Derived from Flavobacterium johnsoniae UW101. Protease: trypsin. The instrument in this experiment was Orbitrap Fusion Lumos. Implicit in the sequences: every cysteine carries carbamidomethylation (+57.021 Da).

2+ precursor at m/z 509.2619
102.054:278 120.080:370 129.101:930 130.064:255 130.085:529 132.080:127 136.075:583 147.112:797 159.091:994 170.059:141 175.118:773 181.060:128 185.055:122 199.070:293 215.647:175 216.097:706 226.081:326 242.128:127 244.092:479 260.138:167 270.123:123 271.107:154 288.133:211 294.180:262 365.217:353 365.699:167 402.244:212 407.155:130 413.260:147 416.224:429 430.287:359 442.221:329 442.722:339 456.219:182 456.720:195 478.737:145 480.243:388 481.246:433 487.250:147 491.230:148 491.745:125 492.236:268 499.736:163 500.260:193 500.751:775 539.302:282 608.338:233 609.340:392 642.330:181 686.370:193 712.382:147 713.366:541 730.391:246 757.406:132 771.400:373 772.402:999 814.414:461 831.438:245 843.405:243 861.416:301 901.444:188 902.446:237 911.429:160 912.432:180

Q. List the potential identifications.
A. WTANDVRR - 0.95

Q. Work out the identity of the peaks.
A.
m/z 159.091: Imm-W
m/z 175.118: y(1)
m/z 260.138: a(2)
m/z 270.123: b(2)-H2O
m/z 288.133: b(2)
m/z 365.699: y(6)^2
m/z 413.260: y(3)-NH3
m/z 416.224: y(7)^2
m/z 430.287: y(3)
m/z 500.260: parent-H2O^2
m/z 500.751: parent-NH3^2
m/z 642.330: y(5)-NH3
m/z 712.382: y(6)-H2O
m/z 713.366: y(6)-NH3
m/z 730.391: y(6)
m/z 814.414: y(7)-NH3
m/z 831.438: y(7)
m/z 843.405: b(7)
Looks chimeric with: NEYKDAFK, charge 2, m/z 507.74; its peaks: y(1) 147.112, b(2) 244.092, y(2) 294.180, y(3) 365.217, b(3) 407.155, y(4) 480.243, y(5) 608.338, y(6) 771.400